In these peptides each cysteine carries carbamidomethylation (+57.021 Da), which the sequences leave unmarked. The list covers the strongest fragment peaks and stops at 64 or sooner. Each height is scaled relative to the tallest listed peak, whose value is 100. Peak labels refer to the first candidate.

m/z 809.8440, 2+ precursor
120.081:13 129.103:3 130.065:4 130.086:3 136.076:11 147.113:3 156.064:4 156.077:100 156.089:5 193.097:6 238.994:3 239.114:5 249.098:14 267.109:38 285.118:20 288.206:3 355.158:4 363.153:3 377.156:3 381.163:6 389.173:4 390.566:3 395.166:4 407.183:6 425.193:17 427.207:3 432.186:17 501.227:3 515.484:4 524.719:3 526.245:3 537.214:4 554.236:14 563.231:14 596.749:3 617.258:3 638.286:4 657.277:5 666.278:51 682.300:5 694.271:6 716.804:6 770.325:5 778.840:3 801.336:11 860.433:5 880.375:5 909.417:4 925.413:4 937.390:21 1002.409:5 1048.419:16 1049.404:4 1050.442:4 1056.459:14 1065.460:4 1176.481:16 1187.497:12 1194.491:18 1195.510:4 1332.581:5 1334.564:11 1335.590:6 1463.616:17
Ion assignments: y1 = 156.08, y11²⁺ = 666.28, y2-H2O = 267.11, y8 = 937.39, y2 = 285.12, y10 = 1194.49, y3 = 432.19, b3 = 425.19, b12 = 1463.62, y9-NH3 = 1048.42, y10-H2O = 1176.48, y4 = 563.23, b4 = 554.24, b9 = 1056.46, F immonium = 120.08, b10 = 1187.50, b11 = 1334.56, p-NH3²⁺ = 801.34, b3-H2O = 407.18, y5 = 694.27, y12²⁺ = 716.80, y7 = 880.38, internal TH = 239.11, y11-H2O²⁺ = 657.28, b5 = 682.30, b8 = 925.41, y9 = 1065.46, internal HEQ = 395.17, y9-NH3²⁺ = 524.72, internal HEQ-H2O = 377.16
Best candidate: WTHEQGSVMMFEH
Posterior probability: 0.99
Modifications: none; Formula: C71H99N19O21S2; Error: +1.9 ppm; Cleavages seen: 11 of 12; From protein: Deoxynucleoside triphosphate triphosphohydrolase SAMHD1 (SAMHD1, Q9Y3Z3); Residues: 231-243; Taxon: Homo sapiens; Neutral mass: 1617.673 Da; Stretches of unproven order: S7-V8

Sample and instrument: Taxon: Homo sapiens. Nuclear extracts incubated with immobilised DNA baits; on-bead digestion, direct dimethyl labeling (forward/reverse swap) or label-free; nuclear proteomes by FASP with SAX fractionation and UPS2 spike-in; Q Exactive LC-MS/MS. Sample conditions: material: peripheral blood mononuclear cell nuclear extract; treatment: none (nuclear proteome); extract: nuclear extract, FASP digest; method: label-free, SAX fractionation; fraction: SAX pH 5. The peptide ions were fragmented by HCD.